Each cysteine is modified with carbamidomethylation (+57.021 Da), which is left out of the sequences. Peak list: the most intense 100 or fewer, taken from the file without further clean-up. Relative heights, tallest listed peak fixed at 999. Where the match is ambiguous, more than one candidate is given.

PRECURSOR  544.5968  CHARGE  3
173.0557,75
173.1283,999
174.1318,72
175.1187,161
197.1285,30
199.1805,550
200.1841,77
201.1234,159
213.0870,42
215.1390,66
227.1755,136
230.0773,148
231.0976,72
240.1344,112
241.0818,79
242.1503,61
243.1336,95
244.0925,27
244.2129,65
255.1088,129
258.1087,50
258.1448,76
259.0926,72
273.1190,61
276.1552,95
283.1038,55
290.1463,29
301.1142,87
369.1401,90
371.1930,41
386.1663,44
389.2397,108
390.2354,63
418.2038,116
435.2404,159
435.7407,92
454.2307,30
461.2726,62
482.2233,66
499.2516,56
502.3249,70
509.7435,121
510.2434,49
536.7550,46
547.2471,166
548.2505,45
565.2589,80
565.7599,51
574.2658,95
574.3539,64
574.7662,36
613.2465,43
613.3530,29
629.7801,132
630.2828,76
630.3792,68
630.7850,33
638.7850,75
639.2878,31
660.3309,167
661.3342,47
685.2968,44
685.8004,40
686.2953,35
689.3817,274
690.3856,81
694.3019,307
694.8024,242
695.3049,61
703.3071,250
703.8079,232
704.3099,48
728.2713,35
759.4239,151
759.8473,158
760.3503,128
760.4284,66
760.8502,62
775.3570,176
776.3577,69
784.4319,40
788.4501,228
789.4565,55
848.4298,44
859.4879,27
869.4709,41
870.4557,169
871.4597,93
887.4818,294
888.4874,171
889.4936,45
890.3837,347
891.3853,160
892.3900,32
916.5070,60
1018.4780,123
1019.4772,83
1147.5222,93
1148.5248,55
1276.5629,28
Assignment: LLEEEKDDLEQDR
Assignment confidence: high, 99%
Close rivals: nothing close
Error: -0.0 ppm; Bonds covered: 12 of 12; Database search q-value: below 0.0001; Taxon: Entamoeba histolytica; Observed mass: 1630.769 Da
Marked peaks: 199.1805 (a2) | 890.3837 (y7) | 694.3019 (y11-H2O^2) | 703.3071 (y11^2) | 694.8024 (y11-H2O^2 iso1) | 703.8079 (y11^2 iso1) | 775.3570 (y6) | 660.3309 (y5) | 547.2471 (y4) | 175.1187 (y1) | 891.3853 (y7 iso1) | 759.8473 (y12^2) | 227.1755 (b2) | 629.7801 (y10-H2O^2) | 760.3503 (y12^2 iso1) | 1018.4780 (y8) | 509.7435 (y8^2) | 418.2038 (y3) | 574.2658 (y9^2) | 1147.5222 (y9) | 1019.4772 (y8 iso1) | 565.2589 (y9-H2O^2) | 200.1841 (a2 iso1) | 630.2828 (y10-H2O^2 iso1) | 638.7850 (y10^2) | 776.3577 (y6 iso1) | 760.8502 (y12^2 iso2) | 695.3049 (y11-H2O^2 iso2) | 273.1190 (y2-NH3) | 1148.5248 (y9 iso1) | 565.7599 (y9-H2O^2 iso1) | 510.2434 (y8^2 iso1) | 704.3099 (y11^2 iso2) | 661.3342 (y5 iso1) | 548.2505 (y4 iso1) | 371.1930 (internal-LEQ) | 574.7662 (y9^2 iso1) | 630.7850 (y10-H2O^2 iso2) | 892.3900 (y7 iso2) | 639.2878 (y10^2 iso1) | 290.1463 (y2) | 1276.5629 (y10)
Likely co-fragmented peptide: GDGAVDLAGSVK/2 at m/z 544.78, with 173.0557 (b2) | 230.0773 (b3) | 301.1142 (b4) | 390.2354 (y4) | 461.2726 (y5) | 574.3539 (y6) | 689.3817 (y7) | 788.4501 (y8) | 859.4879 (y9) | 916.5070 (y10)

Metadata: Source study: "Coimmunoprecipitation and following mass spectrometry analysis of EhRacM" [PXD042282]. The sample is from Entamoeba histolytica HM-1:IMSS. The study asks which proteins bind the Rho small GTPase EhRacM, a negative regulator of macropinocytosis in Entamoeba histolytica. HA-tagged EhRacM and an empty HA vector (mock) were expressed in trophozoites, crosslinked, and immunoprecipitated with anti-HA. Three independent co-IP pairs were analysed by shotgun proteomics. Recorded for this sample: strain: HM-1:IMSS; material: trophozoites; genotype: empty vector (pEhEx-HA mock); treatment: DSP crosslinking; medium: BIS medium; extract: anti-HA co-immunoprecipitation eluate. The protein sample was treated with trypsin for digestion. MS instrument: Orbitrap Fusion Lumos.